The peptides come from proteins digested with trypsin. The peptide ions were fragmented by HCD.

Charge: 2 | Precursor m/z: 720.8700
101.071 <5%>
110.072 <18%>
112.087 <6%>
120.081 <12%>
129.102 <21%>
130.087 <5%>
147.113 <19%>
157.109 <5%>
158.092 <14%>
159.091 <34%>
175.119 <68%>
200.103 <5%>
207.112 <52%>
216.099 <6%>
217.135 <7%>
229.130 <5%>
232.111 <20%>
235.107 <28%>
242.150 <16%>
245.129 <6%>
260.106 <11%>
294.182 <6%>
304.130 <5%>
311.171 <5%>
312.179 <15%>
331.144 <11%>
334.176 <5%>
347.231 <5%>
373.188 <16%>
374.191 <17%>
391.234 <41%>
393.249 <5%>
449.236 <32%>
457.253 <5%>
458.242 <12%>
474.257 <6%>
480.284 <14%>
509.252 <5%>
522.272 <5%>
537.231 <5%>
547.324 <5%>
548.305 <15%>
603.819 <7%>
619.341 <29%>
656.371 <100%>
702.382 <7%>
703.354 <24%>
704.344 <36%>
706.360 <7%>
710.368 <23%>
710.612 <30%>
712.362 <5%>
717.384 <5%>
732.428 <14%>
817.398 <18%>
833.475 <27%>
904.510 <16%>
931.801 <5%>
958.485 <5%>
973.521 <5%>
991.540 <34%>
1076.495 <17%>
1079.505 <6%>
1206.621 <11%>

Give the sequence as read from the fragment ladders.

The precursor, m/z 720.8700 with charge state 2+, has neutral mass 1439.725 Da.

y-ion series, C-terminus onward, starting at 19.018 (water plus a proton):
y1 175.119: +156.101 = R
y2 312.179: +137.060 = H
y3 449.236: +137.057 = H
y4 548.305: +99.069 = V
y5 619.341: +71.036 = A
y6 732.428: +113.087 = L/I
y7 833.475: +101.047 = T
y8 904.510: +71.035 = A
y9 991.540: +87.030 = S
y11 1206.621: +215.081 = maybe N + T, or Q + S; order not shown
From the final y ion to the full peptide (MH+): 234.11 = maybe A + Y, or F + S, or H + P; order not shown

Take a proton (1.007) as the start and read the b series from the N-terminus:
b2 235.107: +234.100 = maybe A + Y, or F + S, or H + P; order not shown
b 537.231: +302.124 = a stretch that the mass alone does not identify

Result: (234.100 Da)(215.081 Da)SATLAVHHR, incomplete where a mass is shown. I and L are not distinguished.

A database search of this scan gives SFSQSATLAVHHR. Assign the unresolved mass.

SF accounts for the 234.100 gap (calc. 234.100).
SQ accounts for the 215.081 gap (calc. 215.091).
Whole peptide: calculated 1439.727 Da, measured 1439.725.

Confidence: near certain, 99%
Assignments:
| m/z | ion |
|---|---|
| 175.119 | y1 +R |
| 312.179 | y2 +H |
| 449.236 | y3 +H |
| 548.305 | y4 +V |
| 619.341 | y5 +A |
| 732.428 | y6 +L |
| 833.475 | y7 +T |
| 904.510 | y8 +A |
| 991.540 | y9 +S |
| 1206.621 | y11 +SQ |
| 603.819 | y11(2+) |
| 235.107 | b2 +SF |
| 537.231 | b5 +SQS |
| 157.109 | y1-H2O |
| 158.092 | y1-NH3 |
| 973.521 | y9-H2O |
| 304.130 | b3-H2O |
| 207.112 | a2 |
| 712.362 | prec-NH3(2+) |
| 216.099 | internal SQ |
| 374.191 | internal VHH |
| 101.071 | imm(Q) |
| 110.072 | imm(H) |
| 112.087 | imm(R-NH3) |
| 120.081 | imm(F) |